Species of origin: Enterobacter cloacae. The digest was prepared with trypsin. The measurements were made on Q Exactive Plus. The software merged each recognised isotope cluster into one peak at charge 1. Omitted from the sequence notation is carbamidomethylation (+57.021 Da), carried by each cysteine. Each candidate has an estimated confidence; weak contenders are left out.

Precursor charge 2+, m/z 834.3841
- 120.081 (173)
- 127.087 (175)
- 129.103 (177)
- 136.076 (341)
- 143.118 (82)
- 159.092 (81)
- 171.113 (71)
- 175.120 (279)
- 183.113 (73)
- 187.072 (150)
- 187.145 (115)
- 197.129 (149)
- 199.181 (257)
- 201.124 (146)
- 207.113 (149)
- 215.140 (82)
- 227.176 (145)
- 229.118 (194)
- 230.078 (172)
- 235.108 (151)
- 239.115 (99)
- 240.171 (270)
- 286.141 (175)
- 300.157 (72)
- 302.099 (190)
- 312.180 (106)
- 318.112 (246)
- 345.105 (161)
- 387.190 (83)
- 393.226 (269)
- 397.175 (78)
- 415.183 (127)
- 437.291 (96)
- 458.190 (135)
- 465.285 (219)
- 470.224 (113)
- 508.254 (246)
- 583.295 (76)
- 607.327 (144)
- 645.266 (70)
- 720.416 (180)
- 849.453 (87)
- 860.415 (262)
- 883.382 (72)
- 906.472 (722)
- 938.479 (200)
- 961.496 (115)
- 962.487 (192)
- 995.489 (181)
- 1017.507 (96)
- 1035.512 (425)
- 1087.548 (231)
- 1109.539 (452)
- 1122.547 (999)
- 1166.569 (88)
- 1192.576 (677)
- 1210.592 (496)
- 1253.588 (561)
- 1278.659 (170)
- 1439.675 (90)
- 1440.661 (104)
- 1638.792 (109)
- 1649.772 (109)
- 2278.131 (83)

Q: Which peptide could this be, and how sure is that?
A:
- LDGEMSEGELVDAFR (very strong)

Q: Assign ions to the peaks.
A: 120.081 -> immonium F, 175.120 -> y1, 201.124 -> a2, 229.118 -> b2, 286.141 -> b3, 300.157 -> int. GEL, 302.099 -> int. DGE, 318.112 -> int. GEM, 387.190 -> a4, 393.226 -> y3, 397.175 -> b4-H2O, 415.183 -> b4, 508.254 -> y4, 607.327 -> y5, 720.416 -> y6, 849.453 -> y7, 906.472 -> y8, 1017.507 -> y9-H2O, 1035.512 -> y9, 1122.547 -> y10, 1253.588 -> y11